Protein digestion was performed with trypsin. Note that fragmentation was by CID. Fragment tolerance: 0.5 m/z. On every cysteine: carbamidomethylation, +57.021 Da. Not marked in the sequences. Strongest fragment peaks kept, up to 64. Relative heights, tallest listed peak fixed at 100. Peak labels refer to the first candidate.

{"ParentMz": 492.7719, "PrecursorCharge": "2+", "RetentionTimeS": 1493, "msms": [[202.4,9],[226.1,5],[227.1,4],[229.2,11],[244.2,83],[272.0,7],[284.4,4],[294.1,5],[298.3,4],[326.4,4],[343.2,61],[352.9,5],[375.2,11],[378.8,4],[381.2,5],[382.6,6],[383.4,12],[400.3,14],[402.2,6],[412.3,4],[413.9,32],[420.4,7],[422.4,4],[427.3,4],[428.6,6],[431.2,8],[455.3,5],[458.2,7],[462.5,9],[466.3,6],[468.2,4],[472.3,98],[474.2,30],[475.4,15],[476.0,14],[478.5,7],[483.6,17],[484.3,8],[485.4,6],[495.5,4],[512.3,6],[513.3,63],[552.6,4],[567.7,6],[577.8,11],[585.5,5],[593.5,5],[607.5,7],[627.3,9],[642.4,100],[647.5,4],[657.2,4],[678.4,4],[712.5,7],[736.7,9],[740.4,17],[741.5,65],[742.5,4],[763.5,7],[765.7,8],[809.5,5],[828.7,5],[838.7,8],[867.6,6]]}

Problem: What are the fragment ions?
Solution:
375.2,y(3)+
472.3,y(4)+
642.4,y(6)+
741.5,y(7)+
244.2,b(2)+
343.2,b(3)+
400.3,b(4)+
513.3,b(5)+
455.3,y(4)-NH3+
226.1,b(2)-H2O+
593.5,b(6)-NH3+
742.5,y(7)+ 13C

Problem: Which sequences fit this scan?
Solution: DQVGIPLDK
How sure: 99%

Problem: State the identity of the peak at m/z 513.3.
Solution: Peak at m/z 513.3, assigned b(5)+: the first 5 residues (DQVGI), charge 1+.

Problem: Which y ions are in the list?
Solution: y3, y4, y6 and y7.

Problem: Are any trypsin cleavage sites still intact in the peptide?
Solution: No.

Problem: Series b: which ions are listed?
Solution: b2, b3, b4 and b5.